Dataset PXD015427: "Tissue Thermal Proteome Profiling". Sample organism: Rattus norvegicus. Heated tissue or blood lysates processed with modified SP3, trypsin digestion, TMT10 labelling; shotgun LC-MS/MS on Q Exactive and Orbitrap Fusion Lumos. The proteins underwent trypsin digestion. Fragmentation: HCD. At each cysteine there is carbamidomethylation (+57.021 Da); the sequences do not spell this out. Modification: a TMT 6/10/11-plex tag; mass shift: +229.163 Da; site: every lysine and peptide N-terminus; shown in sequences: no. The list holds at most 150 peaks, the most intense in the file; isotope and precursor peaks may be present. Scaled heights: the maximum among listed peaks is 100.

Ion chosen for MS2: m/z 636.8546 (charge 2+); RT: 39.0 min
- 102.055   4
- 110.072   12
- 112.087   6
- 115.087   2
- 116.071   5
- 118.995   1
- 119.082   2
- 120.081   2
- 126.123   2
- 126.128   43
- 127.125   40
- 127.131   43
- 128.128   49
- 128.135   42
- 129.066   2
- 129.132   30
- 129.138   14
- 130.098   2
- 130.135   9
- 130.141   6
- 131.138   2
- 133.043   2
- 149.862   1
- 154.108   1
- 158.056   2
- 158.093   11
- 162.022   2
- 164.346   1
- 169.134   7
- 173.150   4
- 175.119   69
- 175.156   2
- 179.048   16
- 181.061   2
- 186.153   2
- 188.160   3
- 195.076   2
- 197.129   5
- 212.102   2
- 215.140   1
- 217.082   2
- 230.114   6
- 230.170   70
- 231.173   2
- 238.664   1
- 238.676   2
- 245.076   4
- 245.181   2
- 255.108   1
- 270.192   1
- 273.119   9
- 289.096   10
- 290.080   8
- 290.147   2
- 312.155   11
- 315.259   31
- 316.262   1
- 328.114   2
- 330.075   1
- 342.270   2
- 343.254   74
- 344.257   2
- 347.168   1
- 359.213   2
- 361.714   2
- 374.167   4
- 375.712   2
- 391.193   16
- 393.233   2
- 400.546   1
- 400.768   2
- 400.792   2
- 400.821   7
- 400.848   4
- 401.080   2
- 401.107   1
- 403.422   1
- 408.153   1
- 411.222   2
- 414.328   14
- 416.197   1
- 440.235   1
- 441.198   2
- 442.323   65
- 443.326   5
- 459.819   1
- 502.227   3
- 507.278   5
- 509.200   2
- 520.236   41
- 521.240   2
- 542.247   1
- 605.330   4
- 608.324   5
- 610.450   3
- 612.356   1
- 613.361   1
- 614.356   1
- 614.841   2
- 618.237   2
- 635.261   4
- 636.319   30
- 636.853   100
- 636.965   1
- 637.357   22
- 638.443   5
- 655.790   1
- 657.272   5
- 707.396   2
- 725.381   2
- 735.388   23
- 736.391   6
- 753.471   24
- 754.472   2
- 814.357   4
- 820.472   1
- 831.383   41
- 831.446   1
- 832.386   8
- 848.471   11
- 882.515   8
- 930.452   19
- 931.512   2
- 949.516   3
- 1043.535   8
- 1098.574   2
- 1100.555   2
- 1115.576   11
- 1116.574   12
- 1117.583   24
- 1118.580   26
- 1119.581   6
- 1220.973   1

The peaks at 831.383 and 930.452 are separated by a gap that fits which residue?
Gap: 99.069 | Match: valine (V) | Residue mass: 99.068

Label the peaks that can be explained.
imm(E) = 102.055, imm(R-NH3) = 112.087, tag reporter = 126.123, tag reporter = 126.128, tag reporter = 127.125, tag reporter = 127.131, tag reporter = 128.128, tag reporter = 128.135, tag reporter = 129.132, tag reporter = 129.138, tag reporter = 130.135, tag reporter = 130.141, tag reporter = 131.138, y1-NH3 = 158.093, internal VP-CO = 169.134, y1 = 175.119, internal VP = 197.129, internal TD = 217.082, cleaved tag = 230.170, cleaved tag 13C = 231.173, internal DE = 245.076, y2-NH3 = 273.119, y2 = 290.147, internal PVD = 312.155, a1 = 315.259, a1 13C = 316.262, b1 = 343.254, b1 13C = 344.257, y3-NH3 = 374.167, y3 = 391.193, internal VPVD = 411.222, a2 = 414.328, y7++ = 416.197, internal PVDE = 441.198, b2 = 442.323, b2 13C = 443.326, y4-H2O = 502.227, y4 = 520.236, y4 13C = 521.240, internal PVDET = 542.247, y5-NH3 = 618.237, prec++ = 636.853, prec++ 13C = 637.357, internal PVDETD = 657.272, b5 = 753.471, b5 13C = 754.472, y7-NH3 = 814.357, y7 = 831.383, y7 13C = 832.386, b6 = 882.515, y8 = 930.452

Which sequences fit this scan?
LVPVDETDR
Certainty: near certain, 99%

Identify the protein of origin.
Zinc finger ZZ-type and EF-hand domain containing 1 (Zzef1, D3ZG78), residues 1444 to 1452; number of other genes with the same peptide: 1.

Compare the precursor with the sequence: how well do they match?
Theoretical m/z = 636.8535, thus error = +1.7 ppm.

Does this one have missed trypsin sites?
No site was missed.